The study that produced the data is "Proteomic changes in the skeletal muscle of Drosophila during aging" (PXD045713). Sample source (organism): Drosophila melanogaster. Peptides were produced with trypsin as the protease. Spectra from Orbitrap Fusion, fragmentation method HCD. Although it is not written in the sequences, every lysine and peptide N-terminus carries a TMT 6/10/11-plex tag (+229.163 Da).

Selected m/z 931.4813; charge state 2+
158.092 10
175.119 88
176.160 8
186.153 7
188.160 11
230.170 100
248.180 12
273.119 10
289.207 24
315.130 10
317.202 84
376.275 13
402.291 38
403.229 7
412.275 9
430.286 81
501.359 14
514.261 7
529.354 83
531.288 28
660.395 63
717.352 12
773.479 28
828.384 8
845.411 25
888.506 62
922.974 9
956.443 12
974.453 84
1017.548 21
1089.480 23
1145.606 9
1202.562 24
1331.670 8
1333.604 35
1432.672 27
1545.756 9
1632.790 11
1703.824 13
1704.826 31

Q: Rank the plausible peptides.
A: SIVMLDEQGEQLDR
How sure: firm, 99%

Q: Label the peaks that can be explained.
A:
ion	m/z
tag ion	230.17
y1+	175.12
y8+	974.45
b1+	317.20
b3+	529.35
b2+	430.29
b4+	660.40
b6+	888.51
a2+	402.29
y11+	1333.60
y4+	531.29
b5+	773.48
y12+	1432.67
y7+	845.41
y10+	1202.56
a1+	289.21
y9+	1089.48
b7+	1017.55
a3+	501.36
y8-H2O+	956.44
y6+	717.35
y1-NH3+	158.09
y2-NH3+	273.12
internal-EQG	315.13
b8+	1145.61
y13+	1545.76
precursor-NH3++	922.97
b2-H2O+	412.28
b10+	1331.67
y7-NH3+	828.38
y3+	403.23
y4-NH3+	514.26

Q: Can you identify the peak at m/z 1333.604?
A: Identity of m/z 1333.604: y11+ - the last 11 residues (MLDEQGEQLDR), charge 1+.